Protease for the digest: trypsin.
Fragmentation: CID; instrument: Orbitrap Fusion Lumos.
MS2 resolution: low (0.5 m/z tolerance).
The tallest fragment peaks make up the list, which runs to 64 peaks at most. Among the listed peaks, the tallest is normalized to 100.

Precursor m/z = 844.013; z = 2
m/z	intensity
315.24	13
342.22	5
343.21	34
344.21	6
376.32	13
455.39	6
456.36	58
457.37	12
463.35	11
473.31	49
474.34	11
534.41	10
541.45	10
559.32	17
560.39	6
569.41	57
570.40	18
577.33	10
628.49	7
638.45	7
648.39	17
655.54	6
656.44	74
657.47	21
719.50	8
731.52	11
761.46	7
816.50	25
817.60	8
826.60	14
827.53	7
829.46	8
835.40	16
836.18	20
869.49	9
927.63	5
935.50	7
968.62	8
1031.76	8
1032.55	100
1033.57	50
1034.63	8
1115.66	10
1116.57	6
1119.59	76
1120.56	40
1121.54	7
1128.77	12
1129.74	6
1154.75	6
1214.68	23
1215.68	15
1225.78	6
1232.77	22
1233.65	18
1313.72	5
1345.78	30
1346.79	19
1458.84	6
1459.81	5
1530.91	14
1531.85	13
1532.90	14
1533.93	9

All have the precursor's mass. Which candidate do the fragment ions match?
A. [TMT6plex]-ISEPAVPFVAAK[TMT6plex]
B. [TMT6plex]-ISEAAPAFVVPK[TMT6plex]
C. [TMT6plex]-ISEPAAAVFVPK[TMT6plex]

C, namely [TMT6plex]-ISEPAAAVFVPK[TMT6plex]. Looking at matched b and y ions, we get 7 for A, 8 for B and 12 for C.

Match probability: 99%
Peak identities:
ion	m/z
a1	315.24
b1	343.21
y1	376.32
y2-H2O	455.39
y2	473.31
y2 isotope	474.34
b3	559.32
b3 isotope	560.39
a4	628.49
b4-H2O	638.45
b4	656.44
b4 isotope	657.47
y4	719.50
b7	869.49
b8	968.62
y8	1031.76
b9	1115.66
b9 isotope	1116.57
y9	1128.77
y9 isotope	1129.74
b10	1214.68
b10 isotope	1215.68